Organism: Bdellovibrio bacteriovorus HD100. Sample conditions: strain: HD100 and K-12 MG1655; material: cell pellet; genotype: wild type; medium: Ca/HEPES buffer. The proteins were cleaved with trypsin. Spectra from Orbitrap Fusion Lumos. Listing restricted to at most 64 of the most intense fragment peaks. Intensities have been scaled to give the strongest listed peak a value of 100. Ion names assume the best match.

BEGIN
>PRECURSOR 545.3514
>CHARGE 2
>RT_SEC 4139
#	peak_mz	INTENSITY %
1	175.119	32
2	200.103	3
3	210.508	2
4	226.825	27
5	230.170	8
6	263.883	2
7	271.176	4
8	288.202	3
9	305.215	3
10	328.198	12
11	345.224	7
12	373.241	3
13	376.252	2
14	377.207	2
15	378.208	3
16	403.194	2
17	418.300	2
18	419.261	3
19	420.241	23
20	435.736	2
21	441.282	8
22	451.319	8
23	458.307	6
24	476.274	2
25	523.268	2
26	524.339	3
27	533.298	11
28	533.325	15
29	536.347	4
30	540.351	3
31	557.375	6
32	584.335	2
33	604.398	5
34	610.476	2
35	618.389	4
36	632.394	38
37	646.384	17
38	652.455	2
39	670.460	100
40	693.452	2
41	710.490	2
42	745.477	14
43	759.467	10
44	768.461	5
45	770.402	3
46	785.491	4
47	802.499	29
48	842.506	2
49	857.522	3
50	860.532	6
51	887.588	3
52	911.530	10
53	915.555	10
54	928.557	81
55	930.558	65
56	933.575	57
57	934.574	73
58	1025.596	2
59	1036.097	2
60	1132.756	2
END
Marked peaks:
y_1 +R: 175.119
y_2 +L: 288.202
y_3 +G: 345.224
y_4 +L: 458.307
y_5 +V: 557.375
y_6 +I: 670.460
b_1 +[TMTpro]-D: 420.241
b_2 +I: 533.325
b_3 +V: 632.394
b_4 +L: 745.477
b_5 +G: 802.499
y_2-NH3: 271.176
y_3-NH3: 328.198
y_4-NH3: 441.282
y_5-NH3: 540.351
a_3: 604.398
precursor-H2O++: 536.347
cleaved tag: 305.215
Interpretation: [TMTpro]-DIVLGLR
Est. probability: 0.99
Mass error: +0.4 ppm | Bonds covered: 6 of 6 | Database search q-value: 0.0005 | Precursor neutral mass: 1088.688 Da | Order taken from the database: none